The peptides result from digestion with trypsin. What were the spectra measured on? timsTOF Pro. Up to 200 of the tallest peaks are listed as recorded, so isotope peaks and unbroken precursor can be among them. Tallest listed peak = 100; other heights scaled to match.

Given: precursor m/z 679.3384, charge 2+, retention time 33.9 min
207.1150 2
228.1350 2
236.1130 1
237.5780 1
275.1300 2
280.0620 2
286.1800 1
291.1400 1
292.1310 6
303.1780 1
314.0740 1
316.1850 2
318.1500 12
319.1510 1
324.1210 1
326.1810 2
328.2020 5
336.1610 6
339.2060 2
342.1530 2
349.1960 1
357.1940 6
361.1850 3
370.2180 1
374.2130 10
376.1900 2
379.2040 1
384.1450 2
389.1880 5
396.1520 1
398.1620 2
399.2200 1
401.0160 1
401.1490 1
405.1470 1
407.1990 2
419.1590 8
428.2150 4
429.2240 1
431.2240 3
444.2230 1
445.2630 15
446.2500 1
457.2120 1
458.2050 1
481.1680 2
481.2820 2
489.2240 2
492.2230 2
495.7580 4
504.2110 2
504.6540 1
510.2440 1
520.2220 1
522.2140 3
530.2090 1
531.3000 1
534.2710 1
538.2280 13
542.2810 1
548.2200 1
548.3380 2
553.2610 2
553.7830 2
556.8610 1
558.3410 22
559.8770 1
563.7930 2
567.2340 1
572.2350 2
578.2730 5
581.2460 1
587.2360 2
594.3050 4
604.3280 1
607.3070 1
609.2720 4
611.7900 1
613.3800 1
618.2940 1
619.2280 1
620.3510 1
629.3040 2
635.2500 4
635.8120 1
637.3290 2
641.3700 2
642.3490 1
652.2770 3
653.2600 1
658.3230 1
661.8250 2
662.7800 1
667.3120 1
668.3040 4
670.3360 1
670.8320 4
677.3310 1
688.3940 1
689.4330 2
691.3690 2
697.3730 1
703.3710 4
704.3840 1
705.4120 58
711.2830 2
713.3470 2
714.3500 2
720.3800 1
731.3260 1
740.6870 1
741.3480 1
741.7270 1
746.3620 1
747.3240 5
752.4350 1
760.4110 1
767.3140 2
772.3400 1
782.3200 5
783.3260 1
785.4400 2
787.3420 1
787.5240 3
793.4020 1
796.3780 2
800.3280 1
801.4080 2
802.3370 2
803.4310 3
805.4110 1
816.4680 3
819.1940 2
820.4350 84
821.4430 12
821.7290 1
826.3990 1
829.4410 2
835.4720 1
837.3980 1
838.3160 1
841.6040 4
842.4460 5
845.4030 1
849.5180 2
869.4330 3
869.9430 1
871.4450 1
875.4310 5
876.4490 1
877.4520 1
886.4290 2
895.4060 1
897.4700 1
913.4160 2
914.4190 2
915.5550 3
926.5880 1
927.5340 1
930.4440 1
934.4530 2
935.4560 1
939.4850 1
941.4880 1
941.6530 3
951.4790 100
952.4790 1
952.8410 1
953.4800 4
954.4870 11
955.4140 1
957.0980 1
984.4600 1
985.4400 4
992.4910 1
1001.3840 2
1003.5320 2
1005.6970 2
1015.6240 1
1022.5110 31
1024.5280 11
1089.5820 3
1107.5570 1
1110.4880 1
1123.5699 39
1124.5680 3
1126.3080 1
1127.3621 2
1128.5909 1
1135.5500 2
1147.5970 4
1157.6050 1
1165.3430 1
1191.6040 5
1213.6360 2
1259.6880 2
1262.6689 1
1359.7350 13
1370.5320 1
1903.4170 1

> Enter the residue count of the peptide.
12 residues in total.

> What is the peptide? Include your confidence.
SFTAMDFLAAQR [near certain]

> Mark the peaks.
a(2): 207.12
y(2): 303.18
b(3)-H2O: 318.15
b(3)-H2O M+1: 319.15
b(3): 336.16
y(3)-NH3: 357.19
y(3): 374.21
DFL internal: 376.19
b(4)-H2O: 389.19
b(4): 407.20
y(4): 445.26
a(5): 510.24
b(5)-H2O: 520.22
b(5): 538.23
y(10)-NH3++: 553.78
y(5): 558.34
b(6)-H2O: 635.25
y(11)++: 635.81
b(6): 653.26
parent-H2O++: 670.34
parent-NH3++: 670.83
y(6)-NH3: 688.39
y(6): 705.41
a(7): 772.34
b(7)-H2O: 782.32
b(7)-H2O M+1: 783.33
b(7): 800.33
y(7): 820.44
y(7) M+1: 821.44
b(8)-H2O: 895.41
b(8): 913.42
b(8) M+1: 914.42
y(8)-NH3: 934.45
y(8)-NH3 M+1: 935.46
y(8): 951.48
y(8) M+1: 952.48
b(9): 984.46
y(9): 1022.51
y(10): 1123.57
y(10) M+1: 1124.57

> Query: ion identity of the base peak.
Identity of m/z 951.4790: y(8) - the last 8 residues (MDFLAAQR), charge 1+.

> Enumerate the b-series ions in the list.
b3, b4, b5, b6, b7, b8 and b9.

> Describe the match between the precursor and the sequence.
Theoretical m/z 679.3321; mass error +9.3 ppm.

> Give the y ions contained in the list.
y2, y3, y4, y5, y6, y7, y8, y9, y10 and y11.